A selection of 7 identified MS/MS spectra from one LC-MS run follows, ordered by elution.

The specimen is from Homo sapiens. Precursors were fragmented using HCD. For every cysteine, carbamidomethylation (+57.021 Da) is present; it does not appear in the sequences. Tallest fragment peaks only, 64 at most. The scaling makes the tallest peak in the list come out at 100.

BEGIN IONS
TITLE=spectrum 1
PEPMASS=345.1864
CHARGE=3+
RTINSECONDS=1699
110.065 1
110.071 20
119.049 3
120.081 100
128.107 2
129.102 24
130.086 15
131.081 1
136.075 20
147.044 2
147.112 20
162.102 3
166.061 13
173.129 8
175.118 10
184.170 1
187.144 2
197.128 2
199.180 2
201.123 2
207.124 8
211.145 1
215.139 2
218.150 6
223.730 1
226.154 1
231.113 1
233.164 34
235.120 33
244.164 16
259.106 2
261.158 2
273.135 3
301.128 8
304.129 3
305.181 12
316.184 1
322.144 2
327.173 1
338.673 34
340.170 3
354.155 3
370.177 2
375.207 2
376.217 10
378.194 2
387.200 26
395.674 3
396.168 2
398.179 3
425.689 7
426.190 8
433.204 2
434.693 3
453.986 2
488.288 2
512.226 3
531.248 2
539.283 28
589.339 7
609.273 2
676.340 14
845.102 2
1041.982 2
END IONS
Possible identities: {"FLPHYASAK": "99%"}
Modified residues: none
Cleavages seen: 7 of 8
Species: Homo sapiens
Neutral mass: 1032.537 Da
Peak assignments: 120.081 [imm(F)], 233.164 [a2], 338.673 [y6^2+], 235.120 [int PH], 539.283 [y5], 387.200 [y7^2+], 129.102 [y1-18], 110.071 [imm(H)], 136.075 [imm(Y)], 147.112 [y1], 130.086 [y1-17], 676.340 [y6], 305.181 [y3], 376.217 [y4], 301.128 [int HY], 207.124 [int PH-28], 218.150 [y2], 398.179 [int PHY], 273.135 [int HY-28], 201.123 [y2-17], 378.194 [y7-18^2+], 261.158 [b2], 211.145 [int LP]

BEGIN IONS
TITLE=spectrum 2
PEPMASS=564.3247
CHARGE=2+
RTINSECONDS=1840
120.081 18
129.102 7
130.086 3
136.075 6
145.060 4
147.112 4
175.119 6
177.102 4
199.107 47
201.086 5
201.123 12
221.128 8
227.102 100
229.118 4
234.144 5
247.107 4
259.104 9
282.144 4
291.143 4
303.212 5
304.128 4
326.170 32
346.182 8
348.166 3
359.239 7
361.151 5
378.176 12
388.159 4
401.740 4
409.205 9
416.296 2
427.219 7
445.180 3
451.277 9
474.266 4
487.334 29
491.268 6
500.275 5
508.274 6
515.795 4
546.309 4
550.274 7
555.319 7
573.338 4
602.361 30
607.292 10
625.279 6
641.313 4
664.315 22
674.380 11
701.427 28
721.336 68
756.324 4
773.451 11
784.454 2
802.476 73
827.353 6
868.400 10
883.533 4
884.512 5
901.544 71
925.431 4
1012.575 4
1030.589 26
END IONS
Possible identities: {"PEVTVDALRK": "99%"}
Modified residues: none
Cleavages seen: 9 of 9
Species: Homo sapiens
Neutral mass: 1126.635 Da
Peak assignments: 227.102 [b2], 802.476 [y7], 901.544 [y8], 199.107 [a2], 326.170 [b3], 602.361 [y5], 487.334 [y4], 701.427 [y6], 1030.589 [y9], 201.123 [int VT], 409.205 [b4-18], 451.277 [y8^2+], 129.102 [y1-18], 427.219 [b4], 555.319 [prec-18^2+], 491.268 [b9^2+], 508.274 [b5-18], 303.212 [y2], 884.512 [y8-17], 147.112 [y1], 641.313 [b6], 1012.575 [y9-18], 515.795 [y9^2+], 401.740 [y7^2+], 229.118 [int EV], 883.533 [y8-18], 130.086 [y1-17], 416.296 [y3]

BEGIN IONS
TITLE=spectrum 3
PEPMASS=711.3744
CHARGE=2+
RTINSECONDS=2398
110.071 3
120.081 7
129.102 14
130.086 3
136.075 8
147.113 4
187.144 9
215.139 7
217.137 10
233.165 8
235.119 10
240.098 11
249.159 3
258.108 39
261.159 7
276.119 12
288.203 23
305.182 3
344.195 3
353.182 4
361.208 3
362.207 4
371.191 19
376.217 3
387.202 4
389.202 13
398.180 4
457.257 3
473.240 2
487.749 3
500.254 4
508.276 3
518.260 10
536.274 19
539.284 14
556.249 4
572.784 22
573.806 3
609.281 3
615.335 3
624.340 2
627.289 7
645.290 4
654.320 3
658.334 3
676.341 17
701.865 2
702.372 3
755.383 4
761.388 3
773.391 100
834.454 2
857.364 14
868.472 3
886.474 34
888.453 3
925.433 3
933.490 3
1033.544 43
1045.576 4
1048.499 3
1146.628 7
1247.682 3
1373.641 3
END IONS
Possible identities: {"SSTLFLPHYASAK": "99%"}
Modified residues: none
Cleavages seen: 10 of 12
Species: Homo sapiens
Neutral mass: 1420.734 Da
Peak assignments: 773.391 [y7], 1033.544 [y9], 258.108 [b3-18], 886.474 [y8], 536.274 [b5], 371.191 [b4-18], 676.341 [y6], 539.284 [y5], 129.102 [y1-18], 389.202 [b4], 276.119 [b3], 518.260 [b5-18], 235.119 [int PH], 187.144 [int TL-28], 136.075 [imm(Y)], 233.165 [int LF-28], 215.139 [int TL], 261.159 [int LF], 627.289 [int PHYASA], 120.081 [imm(F)], 1146.628 [y10], 387.202 [y7^2+], 147.113 [y1], 398.180 [int PHY], 362.207 [int TLF], 556.249 [int PHYAS], 755.383 [y7-18], 376.217 [y4], 110.071 [imm(H)], 615.335 [y11-18^2+], 658.334 [y6-18], 130.086 [y1-17], 868.472 [y8-18], 1247.682 [y11], 361.208 [a4], 702.372 [prec-18^2+], 508.276 [y9-18^2+], 344.195 [int TLF-18], 305.182 [y3], 624.340 [y11^2+]

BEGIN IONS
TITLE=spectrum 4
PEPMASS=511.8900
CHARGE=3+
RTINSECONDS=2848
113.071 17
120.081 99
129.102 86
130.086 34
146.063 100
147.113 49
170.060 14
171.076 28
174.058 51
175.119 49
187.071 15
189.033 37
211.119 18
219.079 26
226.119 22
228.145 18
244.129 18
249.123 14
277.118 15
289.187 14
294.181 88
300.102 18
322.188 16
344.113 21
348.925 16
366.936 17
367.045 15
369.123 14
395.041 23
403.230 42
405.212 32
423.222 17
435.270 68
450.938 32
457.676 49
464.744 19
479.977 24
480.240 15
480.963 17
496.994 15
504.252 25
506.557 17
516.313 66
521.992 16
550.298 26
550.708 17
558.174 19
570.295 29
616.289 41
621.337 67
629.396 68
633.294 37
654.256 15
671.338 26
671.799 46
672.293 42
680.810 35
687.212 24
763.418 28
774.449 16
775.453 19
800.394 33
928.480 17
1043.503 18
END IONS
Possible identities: {"(+42.01)-MEGMDKETFEFK": "99%"}
Modified residues: acetylation on the N-terminus
Cleavages seen: 10 of 11
Species: Homo sapiens
Neutral mass: 1532.648 Da
Peak assignments: 146.063 [a1], 120.081 [imm(F)], 294.181 [y2], 129.102 [y1-18], 174.058 [b1], 147.113 [y1], 671.799 [y11-18^2+], 672.293 [y11-17^2+], 616.289 [y10^2+], 680.810 [y11^2+], 130.086 [y1-17], 800.394 [y6], 405.212 [y3-18], 570.295 [y4], 671.338 [y5], 464.744 [y7^2+], 1043.503 [y8], 423.222 [y3], 928.480 [y7]

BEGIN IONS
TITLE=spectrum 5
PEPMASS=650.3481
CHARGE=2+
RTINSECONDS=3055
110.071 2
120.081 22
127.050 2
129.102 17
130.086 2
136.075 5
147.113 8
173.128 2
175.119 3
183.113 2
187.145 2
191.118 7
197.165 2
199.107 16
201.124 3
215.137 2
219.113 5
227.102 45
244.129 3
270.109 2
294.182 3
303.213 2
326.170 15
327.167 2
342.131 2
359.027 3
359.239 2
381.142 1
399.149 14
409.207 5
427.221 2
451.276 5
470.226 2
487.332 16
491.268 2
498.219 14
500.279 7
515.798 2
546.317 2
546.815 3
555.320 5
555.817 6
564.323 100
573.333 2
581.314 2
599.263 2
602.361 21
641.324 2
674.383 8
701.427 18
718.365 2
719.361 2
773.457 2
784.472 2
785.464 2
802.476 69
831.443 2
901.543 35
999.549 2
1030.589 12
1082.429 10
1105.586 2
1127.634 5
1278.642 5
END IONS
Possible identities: {"GDPEVTVDALRK": "99%"}
Modified residues: none
Cleavages seen: 9 of 11
Species: Homo sapiens
Neutral mass: 1298.682 Da
Peak assignments: 564.323 [y10^2+], 802.476 [y7], 227.102 [int PE], 901.543 [y8], 602.361 [y5], 701.427 [y6], 129.102 [y1-18], 487.332 [y4], 199.107 [int PE-28], 326.170 [int PEV], 399.149 [b4], 498.219 [b5], 1030.589 [y9], 147.113 [y1], 555.817 [y10-18^2+ 13C], 555.320 [y10-18^2+], 1127.634 [y10], 451.276 [y8^2+], 201.124 [int VT], 270.109 [b3], 784.472 [y7-18], 599.263 [b6], 470.226 [a5], 303.213 [y2], 130.086 [y1-17], 427.221 [int PEVT], 342.131 [int DPE], 515.798 [y9^2+], 183.113 [int VT-18], 173.128 [int VT-28], 381.142 [b4-18]

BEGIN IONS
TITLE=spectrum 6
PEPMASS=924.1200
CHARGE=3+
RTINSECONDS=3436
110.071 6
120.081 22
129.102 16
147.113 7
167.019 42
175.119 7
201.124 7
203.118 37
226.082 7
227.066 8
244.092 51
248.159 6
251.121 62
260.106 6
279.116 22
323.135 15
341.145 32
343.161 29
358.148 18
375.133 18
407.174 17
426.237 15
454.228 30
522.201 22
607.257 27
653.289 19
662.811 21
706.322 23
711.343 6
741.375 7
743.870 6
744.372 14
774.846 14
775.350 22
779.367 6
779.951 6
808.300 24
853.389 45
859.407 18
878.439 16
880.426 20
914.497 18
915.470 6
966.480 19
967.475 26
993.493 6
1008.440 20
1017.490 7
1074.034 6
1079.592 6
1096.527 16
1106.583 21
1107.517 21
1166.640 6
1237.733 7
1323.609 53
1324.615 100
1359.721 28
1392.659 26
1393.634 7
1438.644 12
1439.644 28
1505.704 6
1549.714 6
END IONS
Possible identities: {"IRPVCRKFM(+15.99)QDPMEIFVDDETK": "90%"}
Modified residues: oxidation on M9
Cleavages seen: 8 of 21
Species: Homo sapiens
Neutral mass: 2769.338 Da
Peak assignments: 1323.609 [y11], 853.389 [y7], 341.145 [int QDP], 607.257 [y5], 706.322 [y6], 120.081 [imm(F)], 775.350 [y13-17^2+], 966.480 [y8], 129.102 [y1-18], 774.846 [y13-18^2+], 1438.644 [y12], 175.119 [b3-18^2+], 147.113 [y1], 1074.034 [b17-17^2+], 248.159 [y2]

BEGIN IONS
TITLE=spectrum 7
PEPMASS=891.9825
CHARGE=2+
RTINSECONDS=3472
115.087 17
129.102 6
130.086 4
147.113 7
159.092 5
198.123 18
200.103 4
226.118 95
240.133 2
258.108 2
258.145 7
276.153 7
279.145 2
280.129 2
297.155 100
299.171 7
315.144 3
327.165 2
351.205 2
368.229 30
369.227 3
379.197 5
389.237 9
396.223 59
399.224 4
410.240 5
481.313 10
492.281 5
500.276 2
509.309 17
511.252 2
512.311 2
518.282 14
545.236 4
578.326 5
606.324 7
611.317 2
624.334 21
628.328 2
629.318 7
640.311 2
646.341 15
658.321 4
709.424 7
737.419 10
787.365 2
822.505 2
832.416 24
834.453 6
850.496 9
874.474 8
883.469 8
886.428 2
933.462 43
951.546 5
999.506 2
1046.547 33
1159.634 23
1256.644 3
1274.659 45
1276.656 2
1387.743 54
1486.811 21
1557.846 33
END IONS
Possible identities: {"PQAVLDLLTWQELEK": "99%"}
Modified residues: none
Cleavages seen: 13 of 14
Species: Homo sapiens
Neutral mass: 1781.950 Da
Peak assignments: 297.155 [b3], 226.118 [b2], 396.223 [b4], 1387.743 [y11], 1274.659 [y10], 933.462 [y7], 1046.547 [y8], 1557.846 [y13], 368.229 [a4], 832.416 [y6], 1159.634 [y9], 1486.811 [y12], 624.334 [b6], 198.123 [a2], 509.309 [b5], 646.341 [y5], 518.282 [y4], 737.419 [b7], 481.313 [a5], 850.496 [b8], 389.237 [y3], 883.469 [prec-17^2+], 299.171 [int QAV], 629.318 [y5-17], 276.153 [y2], 258.145 [y2-18], 147.113 [y1], 709.424 [a7], 606.324 [b6-18], 834.453 [y14-18^2+], 129.102 [y1-18], 159.092 [imm(W)], 379.197 [b4-17], 951.546 [b9], 492.281 [b5-17], 130.086 [y1-17], 200.103 [int QA], 399.224 [int AVLD], 545.236 [int TWQE], 315.144 [int WQ], 1256.644 [y10-18], 279.145 [b3-18], 500.276 [y4-18], 628.328 [y5-18], 822.505 [a8], 258.108 [int QE], 280.129 [b3-17]